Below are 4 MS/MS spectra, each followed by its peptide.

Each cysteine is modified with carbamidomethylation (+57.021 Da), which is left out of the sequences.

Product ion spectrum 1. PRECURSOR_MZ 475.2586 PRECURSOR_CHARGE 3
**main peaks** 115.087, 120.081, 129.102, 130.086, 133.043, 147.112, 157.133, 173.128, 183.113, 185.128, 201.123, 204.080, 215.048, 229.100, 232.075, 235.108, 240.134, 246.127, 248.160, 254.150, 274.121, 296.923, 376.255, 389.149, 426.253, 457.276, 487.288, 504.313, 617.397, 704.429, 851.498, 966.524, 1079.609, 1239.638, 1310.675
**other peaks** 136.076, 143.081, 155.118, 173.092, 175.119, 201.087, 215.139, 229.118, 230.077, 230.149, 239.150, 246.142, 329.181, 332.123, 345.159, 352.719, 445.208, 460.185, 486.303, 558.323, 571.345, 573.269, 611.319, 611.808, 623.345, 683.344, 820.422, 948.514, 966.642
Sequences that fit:
1. IACLDFSLQKTK: almost certain, 99%
Calculated mass: 1422.7541 Da; Share of listed intensity explained: 83%; Backbone bonds with an ion: 11 of 11; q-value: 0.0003; Source protein: T-complex protein 1 subunit alpha (TCP1, P17987); Stretches of unproven order: none
Peak assignments: 120.08: immonium F, 129.10: y1-H2O, 130.09: y1-NH3, 133.04: immonium C(cam), 147.11: y1, 157.13: a2, 173.13: int(SL-CO), 183.11: int(SL-H2O), 185.13: b2, 201.12: int(SL), 204.08: int(AC-CO), 229.12: int(LD), 230.15: y2-H2O, 232.08: int(AC), 235.11: int(FS), 246.13: int(CL-CO), 248.16: y2, 274.12: int(CL), 329.18: int(SLQ), 345.16: b3, 352.72: y6^2, 376.26: y3, 389.15: int(CLD), 426.25: y7^2, 457.28: int(SLQK), 460.19: int(ACLD), 486.30: y4-H2O, 487.29: y4-NH3, 504.31: y4, 573.27: b5, 611.32: y10-H2O^2, 611.81: y10-NH3^2, 617.40: y5, 704.43: y6, 851.50: y7, 948.51: y8-H2O, 966.52: y8, 1079.61: y9, 1239.64: y10, 1310.68: y11

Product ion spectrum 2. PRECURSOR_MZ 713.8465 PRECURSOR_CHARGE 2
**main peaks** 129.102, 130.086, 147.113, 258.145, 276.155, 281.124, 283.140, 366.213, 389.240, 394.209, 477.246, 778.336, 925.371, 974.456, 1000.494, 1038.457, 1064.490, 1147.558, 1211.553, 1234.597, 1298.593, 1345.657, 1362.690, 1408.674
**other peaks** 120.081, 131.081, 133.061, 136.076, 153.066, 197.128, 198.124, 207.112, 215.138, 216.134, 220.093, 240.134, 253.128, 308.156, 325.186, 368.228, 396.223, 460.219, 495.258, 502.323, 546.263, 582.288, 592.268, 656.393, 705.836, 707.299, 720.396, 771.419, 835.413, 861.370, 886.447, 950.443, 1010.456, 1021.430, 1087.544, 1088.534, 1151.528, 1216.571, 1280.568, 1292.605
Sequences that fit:
1. KSFNDDAM(ox)LIEK: almost certain, 99%
Calculated mass: 1425.6810 Da; Share of listed intensity explained: 56%; Backbone bonds with an ion: 11 of 11; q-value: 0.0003; Source protein: Methylcrotonoyl-CoA carboxylase subunit alpha, mitochondrial (MCCC1, Q96RQ3); Stretches of unproven order: none
Peak assignments: 120.08: immonium F, 129.10: y1-H2O, 130.09: y1-NH3, 147.11: y1, 198.12: b2-H2O, 216.13: b2, 258.15: y2-H2O, 276.16: y2, 389.24: y3, 460.22: b4-NH3, 477.25: b4, 502.32: y4, 592.27: b5, 656.39: y6-CH4SO, 707.30: b6, 720.40: y6, 771.42: y7-CH4SO, 778.34: b7, 861.37: b8-CH4SO, 886.45: y8-CH4SO, 925.37: b8, 950.44: y8, 974.46: b9-CH4SO, 1000.49: y9-CH4SO, 1010.46: a9, 1021.43: b9-NH3, 1038.46: b9, 1064.49: y9, 1087.54: b10-CH4SO, 1147.56: y10-CH4SO, 1211.55: y10, 1234.60: y11-CH4SO, 1298.59: y11

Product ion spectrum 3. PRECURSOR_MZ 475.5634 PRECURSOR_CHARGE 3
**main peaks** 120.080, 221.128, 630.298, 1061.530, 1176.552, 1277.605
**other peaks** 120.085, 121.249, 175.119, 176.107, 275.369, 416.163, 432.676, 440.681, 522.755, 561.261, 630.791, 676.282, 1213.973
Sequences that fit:
1. FTDTRKDEQER: almost certain, 99%
Calculated mass: 1423.6692 Da; Share of listed intensity explained: 88%; Backbone bonds with an ion: 6 of 10; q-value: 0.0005; Source protein: Elongation factor 2 (EEF2, P13639); Stretches of unproven order: T4-K6, E8-E10
Peak assignments: 120.08: immonium F, 175.12: y1, 221.13: a2, 522.76: y8-NH3^2, 561.26: y4, 630.30: y10-H2O^2, 630.79: y10-NH3^2, 676.28: y5, 1061.53: y8, 1176.55: y9, 1277.61: y10

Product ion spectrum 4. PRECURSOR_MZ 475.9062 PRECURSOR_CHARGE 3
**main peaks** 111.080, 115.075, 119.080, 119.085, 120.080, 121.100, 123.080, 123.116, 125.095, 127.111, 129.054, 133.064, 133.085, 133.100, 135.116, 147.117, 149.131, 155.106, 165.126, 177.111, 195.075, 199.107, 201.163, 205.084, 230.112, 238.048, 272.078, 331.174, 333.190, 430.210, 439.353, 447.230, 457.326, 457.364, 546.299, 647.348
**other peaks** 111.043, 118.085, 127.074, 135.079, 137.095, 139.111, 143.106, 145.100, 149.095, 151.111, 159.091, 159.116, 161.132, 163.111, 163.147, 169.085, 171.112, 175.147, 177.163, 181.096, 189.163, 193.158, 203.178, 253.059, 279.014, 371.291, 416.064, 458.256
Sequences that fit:
1. TQPTFGFTVNWK: highly likely, 90%
Calculated mass: 1424.7089 Da; Share of listed intensity explained: 22%; Backbone bonds with an ion: 5 of 11; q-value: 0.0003; Source protein: Avidin (AVD, P02701); Stretches of unproven order: T1-Q2, P3-F7, W11-K12
Peak assignments: 120.08: immonium F, 159.09: immonium W, 230.11: b2, 333.19: y2, 447.23: y3, 546.30: y4, 647.35: y5

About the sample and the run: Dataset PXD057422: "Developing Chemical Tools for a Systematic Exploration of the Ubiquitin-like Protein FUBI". Organism of origin: Homo sapiens. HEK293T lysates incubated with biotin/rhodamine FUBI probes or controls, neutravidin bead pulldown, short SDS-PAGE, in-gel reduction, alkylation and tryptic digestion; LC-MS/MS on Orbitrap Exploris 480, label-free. Experimental condition: strain: HEK293T; material: cell lysate pulldown; extract: neutravidin affinity pulldown. The proteins underwent trypsin digestion. The instrument was Orbitrap Exploris 480. Fragments with a clear isotope pattern were recalculated as singly charged ions.